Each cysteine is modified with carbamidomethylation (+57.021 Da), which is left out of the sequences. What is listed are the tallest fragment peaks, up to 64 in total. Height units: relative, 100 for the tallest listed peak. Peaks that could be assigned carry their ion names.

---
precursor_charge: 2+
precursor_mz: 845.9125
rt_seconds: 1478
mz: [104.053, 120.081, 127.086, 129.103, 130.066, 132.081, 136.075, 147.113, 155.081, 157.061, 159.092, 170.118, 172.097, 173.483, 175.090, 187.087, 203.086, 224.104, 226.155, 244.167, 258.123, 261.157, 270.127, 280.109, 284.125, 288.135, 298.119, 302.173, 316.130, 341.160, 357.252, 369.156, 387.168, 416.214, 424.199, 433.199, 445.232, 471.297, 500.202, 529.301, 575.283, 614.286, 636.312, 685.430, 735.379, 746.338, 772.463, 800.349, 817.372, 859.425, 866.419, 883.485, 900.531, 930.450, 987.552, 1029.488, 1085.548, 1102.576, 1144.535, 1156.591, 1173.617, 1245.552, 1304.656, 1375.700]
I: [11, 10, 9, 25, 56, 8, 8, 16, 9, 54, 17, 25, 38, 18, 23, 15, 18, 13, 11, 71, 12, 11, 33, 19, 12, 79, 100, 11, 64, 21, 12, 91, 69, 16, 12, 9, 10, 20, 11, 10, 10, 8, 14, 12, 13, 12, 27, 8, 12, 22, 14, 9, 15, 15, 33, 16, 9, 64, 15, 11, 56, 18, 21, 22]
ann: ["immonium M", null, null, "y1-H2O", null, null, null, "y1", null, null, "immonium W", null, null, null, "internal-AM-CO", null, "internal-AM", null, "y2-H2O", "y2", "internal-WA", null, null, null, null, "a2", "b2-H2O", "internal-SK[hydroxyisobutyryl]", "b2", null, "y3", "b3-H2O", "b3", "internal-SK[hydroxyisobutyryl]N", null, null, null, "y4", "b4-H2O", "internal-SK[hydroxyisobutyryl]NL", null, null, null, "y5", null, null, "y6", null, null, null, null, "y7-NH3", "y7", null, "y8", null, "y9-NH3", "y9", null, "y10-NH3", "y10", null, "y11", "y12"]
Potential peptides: {"EWAMADSQSK[hydroxyisobutyryl]NLPK": "90%"}
Modified residues: hydroxyisobutyrylation on K10; Monoisotopic mass: 1689.8032 Da; Intensity explained: 63%; Backbone bonds with an ion: 12 of 13; Protein match: Amyloid beta precursor like protein 1 (Aplp1, Q03157); Residues: 335-348; Protein's organism: Mus musculus

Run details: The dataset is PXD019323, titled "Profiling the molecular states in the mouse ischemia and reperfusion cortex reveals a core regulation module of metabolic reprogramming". This one is from Mus musculus. Brain tissue lysed in 8 M urea, reduced, alkylated, trypsin digested; lactylpeptides enriched with pan anti-lactyllysine antibody beads; nanoLC (EASY-nLC 1000, 15 cm C18) on Q Exactive Plus, DDA top 12. Digestion enzyme: trypsin. Instrument used: Q Exactive Plus. Fragmentation used: HCD.